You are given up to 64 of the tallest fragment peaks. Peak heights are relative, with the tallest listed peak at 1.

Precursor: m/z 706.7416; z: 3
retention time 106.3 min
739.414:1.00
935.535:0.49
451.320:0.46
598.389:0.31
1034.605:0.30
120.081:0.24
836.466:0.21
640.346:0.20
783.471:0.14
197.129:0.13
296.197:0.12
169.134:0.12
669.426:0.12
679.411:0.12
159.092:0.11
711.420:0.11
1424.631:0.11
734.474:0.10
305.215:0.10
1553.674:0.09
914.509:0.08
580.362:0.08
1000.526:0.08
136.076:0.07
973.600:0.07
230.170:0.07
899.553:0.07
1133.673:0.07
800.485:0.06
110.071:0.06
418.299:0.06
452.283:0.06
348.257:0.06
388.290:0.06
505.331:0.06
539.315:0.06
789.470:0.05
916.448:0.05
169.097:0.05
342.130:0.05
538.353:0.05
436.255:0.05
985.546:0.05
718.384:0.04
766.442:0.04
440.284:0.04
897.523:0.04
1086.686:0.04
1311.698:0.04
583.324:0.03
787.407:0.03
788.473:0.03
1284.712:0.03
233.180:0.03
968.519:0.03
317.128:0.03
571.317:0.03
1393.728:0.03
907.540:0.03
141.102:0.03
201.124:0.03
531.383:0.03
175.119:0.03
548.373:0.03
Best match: (tmtpro)-MFGVPVVVAMNAFK(tmtpro) - 99%
Modified residues: a TMTpro tag on the N-terminus and a TMTpro tag on K14
Elemental formula: C87[13C]14H162N18[15N]4O22S2
Mass error: +0.1 ppm
Cleavages seen: 13 of 13
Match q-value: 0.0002
Neutral mass: 2117.203 Da
Matched peaks: y1 = 451.32, y2 = 598.39, y3 = 669.43, y4 = 783.47, y5 = 914.51, y6 = 985.55, b1 = 436.26, b2 = 583.32, b3 = 640.35, b4 = 739.41, b5 = 836.47, b6 = 935.54, b7 = 1034.61, b8 = 1133.67, y4-NH3 = 766.44, y6-NH3 = 968.52, a4 = 711.42, a6 = 907.54, internal-VP-CO = 169.13, internal-VP = 197.13, internal-VPV = 296.20, internal-AMN = 317.13, Imm-F = 120.08, cleaved tag = 305.22

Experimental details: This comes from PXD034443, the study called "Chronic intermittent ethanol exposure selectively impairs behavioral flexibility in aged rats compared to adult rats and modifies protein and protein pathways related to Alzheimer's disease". Sample species: Rattus norvegicus. Sample conditions: material: hippocampus; time: young adult (8 weeks old at start); tmt mix: ethanol gavage and water gavage rats; fraction: 9. The digesting enzyme was trypsin. Mass spectrometer used: Q Exactive HF.